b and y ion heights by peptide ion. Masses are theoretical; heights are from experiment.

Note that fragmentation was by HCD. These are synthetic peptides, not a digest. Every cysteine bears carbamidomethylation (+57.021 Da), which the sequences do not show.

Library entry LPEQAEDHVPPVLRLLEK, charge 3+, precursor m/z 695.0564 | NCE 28
• 147.11 (I=40) [y1]
• 211.14 (I=30) [b2]
• 340.19 (I=10) [b3]
• 460.71 (I=270) [b8^2]
• 468.25 (I=10) [b4]
• 484.32 (I=70) [y8^2]
• 510.24 (I=140) [b9^2]
• 532.84 (I=1000) [y9^2]
• 539.28 (I=10) [b5]
• 558.77 (I=10) [b10^2]
• 650.91 (I=10) [y11^2]
• 668.33 (I=20) [b6]
• 771.51 (I=10) [y6]
• 772.94 (I=20) [y13^2]
• 783.35 (I=50) [b7]
• 808.46 (I=40) [y14^2]
• 872.49 (I=30) [y15^2]
• 904.51 (I=10) [b16^2]
• 920.41 (I=140) [b8]
• 937.01 (I=90) [y16^2]
• 967.63 (I=100) [y8]
• 969.03 (I=20) [b17^2]
• 985.54 (I=60) [y17^2]
• 1019.48 (I=270) [b9]
• 1064.68 (I=340) [y9]

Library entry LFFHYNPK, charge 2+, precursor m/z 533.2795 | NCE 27
• 147.11 (I=40) [y1]
• 244.17 (I=250) [y2]
• 261.16 (I=480) [b2]
• 329.67 (I=250) [y5^2]
• 358.21 (I=140) [y3]
• 403.20 (I=1000) [y6^2]
• 408.23 (I=40) [b3]
• 476.74 (I=650) [y7^2]
• 521.27 (I=370) [y4]
• 545.29 (I=90) [b4]
• 658.33 (I=520) [y5]
• 708.35 (I=60) [b5]
• 805.40 (I=950) [y6]
• 822.39 (I=190) [b6]
• 919.45 (I=10) [b7]
• 952.47 (I=170) [y7]

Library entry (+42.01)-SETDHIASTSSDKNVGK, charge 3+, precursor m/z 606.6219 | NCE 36
• 130.05 (I=480) [b1]
• 147.11 (I=300) [y1]
• 204.13 (I=610) [y2]
• 259.09 (I=60) [b2]
• 273.17 (I=70) [y5^2]
• 303.20 (I=230) [y3]
• 330.69 (I=50) [y6^2]
• 360.14 (I=50) [b3]
• 363.16 (I=20) [b6^2]
• 374.20 (I=170) [y7^2]
• 398.68 (I=30) [b7^2]
• 417.25 (I=440) [y4]
• 417.72 (I=220) [y8^2]
• 468.24 (I=100) [y9^2]
• 475.17 (I=20) [b4]
• 511.76 (I=110) [y10^2]
• 545.34 (I=400) [y5]
• 547.28 (I=120) [y11^2]
• 603.82 (I=70) [y12^2]
• 612.23 (I=1000) [b5]
• 660.37 (I=250) [y6]
• 672.35 (I=120) [y13^2]
• 725.31 (I=540) [b6]
• 729.86 (I=70) [y14^2]
• 747.40 (I=390) [y7]
• 758.33 (I=70) [b14^2]
• 780.39 (I=80) [y15^2]
• 796.35 (I=480) [b7]
• 807.87 (I=10) [b15^2]
• 834.43 (I=390) [y8]
• 844.91 (I=30) [y16^2]
• 883.38 (I=140) [b8]
• 935.48 (I=120) [y9]
• 984.43 (I=20) [b9]
• 1022.51 (I=160) [y10]
• 1071.46 (I=10) [b10]
• 1093.55 (I=230) [y11]
• 1206.63 (I=60) [y12]
• 1273.52 (I=50) [b12]

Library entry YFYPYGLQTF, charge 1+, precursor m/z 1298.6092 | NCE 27
• 166.09 (I=30) [y1]
• 267.13 (I=20) [y2]
• 311.14 (I=170) [b2]
• 395.19 (I=70) [y3]
• 474.20 (I=90) [b3]
• 508.28 (I=10) [y4]
• 565.30 (I=20) [y5]
• 571.26 (I=90) [b4]
• 728.36 (I=30) [y6]
• 734.32 (I=30) [b5]
• 791.34 (I=110) [b6]
• 825.41 (I=1000) [y7]
• 904.42 (I=160) [b7]
• 988.48 (I=320) [y8]
• 1032.48 (I=70) [b8]
• 1133.53 (I=30) [b9]

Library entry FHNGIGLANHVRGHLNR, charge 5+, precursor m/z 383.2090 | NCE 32
• 175.12 (I=200) [y1]
• 228.60 (I=20) [b4^2]
• 285.13 (I=390) [b2]
• 289.16 (I=50) [y2]
• 330.19 (I=140) [y8^3]
• 368.20 (I=110) [y9^3]
• 376.72 (I=100) [y6^2]
• 391.88 (I=180) [y10^3]
• 399.18 (I=110) [b3]
• 402.25 (I=70) [y3]
• 426.25 (I=260) [y7^2]
• 429.58 (I=50) [y11^3]
• 448.58 (I=80) [y12^3]
• 456.20 (I=340) [b4]
• 486.28 (I=100) [y13^3]
• 494.78 (I=320) [y8^2]
• 539.30 (I=40) [y4]
• 551.80 (I=350) [y9^2]
• 587.32 (I=1000) [y10^2]
• 596.33 (I=100) [y5]
• 626.30 (I=30) [b6]
• 672.37 (I=10) [y12^2]

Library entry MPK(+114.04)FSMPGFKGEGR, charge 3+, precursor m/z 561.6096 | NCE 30
• 175.12 (I=139) [y1]
• 181.10 (I=56) [y3^2]
• 232.14 (I=167) [y2]
• 273.65 (I=111) [y5^2]
• 347.19 (I=83) [y6^2]
• 375.70 (I=28) [y7^2]
• 418.20 (I=694) [y4]
• 424.22 (I=1000) [y8^2]
• 471.24 (I=333) [b3]
• 489.74 (I=111) [y9^2]
• 546.30 (I=389) [y5]
• 606.80 (I=527) [y11^2]
• 618.31 (I=111) [b4]
• 693.37 (I=111) [y6]
• 705.34 (I=305) [b5]
• 727.86 (I=555) [y12^2]
• 750.39 (I=305) [y7]
• 776.39 (I=1000) [y13^2]
• 836.38 (I=194) [b6]
• 847.44 (I=694) [y8]
• 978.48 (I=56) [y9]
• 990.45 (I=111) [b8]
• 1065.51 (I=111) [y10]
• 1212.58 (I=111) [y11]

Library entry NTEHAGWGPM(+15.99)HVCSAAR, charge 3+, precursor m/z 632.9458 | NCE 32
• 175.12 (I=430) [y1]
• 216.10 (I=380) [b2]
• 246.16 (I=160) [y2]
• 345.14 (I=70) [b3]
• 400.70 (I=320) [y7^2]
• 404.23 (I=160) [y4]
• 475.71 (I=60) [b9^2]
• 482.20 (I=160) [b4]
• 522.74 (I=160) [y9^2]
• 549.23 (I=50) [b10^2]
• 551.25 (I=350) [y10^2]
• 553.24 (I=190) [b5]
• 564.26 (I=1000) [y5]
• 610.26 (I=120) [b6]
• 617.76 (I=60) [b11^2]
• 644.29 (I=130) [y11^2]
• 663.32 (I=700) [y6]
• 672.80 (I=430) [y12^2]
• 776.85 (I=240) [y14^2]
• 796.34 (I=100) [b7]
• 800.38 (I=550) [y7]
• 841.37 (I=120) [y15^2]
• 853.36 (I=280) [b8]
• 1097.45 (I=100) [b10]
• 1101.49 (I=90) [y10]
• 1287.57 (I=40) [y11]

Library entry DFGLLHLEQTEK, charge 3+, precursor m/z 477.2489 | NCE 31
• 147.11 (I=170) [y1]
• 263.10 (I=130) [b2]
• 276.16 (I=60) [y2]
• 320.12 (I=60) [b3]
• 377.20 (I=90) [y3]
• 442.73 (I=780) [y7^2]
• 499.27 (I=380) [y8^2]
• 505.26 (I=90) [y4]
• 555.81 (I=110) [y9^2]
• 584.32 (I=1000) [y10^2]
• 634.30 (I=260) [y5]
• 657.86 (I=50) [y11^2]
• 747.39 (I=550) [y6]
• 884.45 (I=400) [y7]
• 997.53 (I=70) [y8]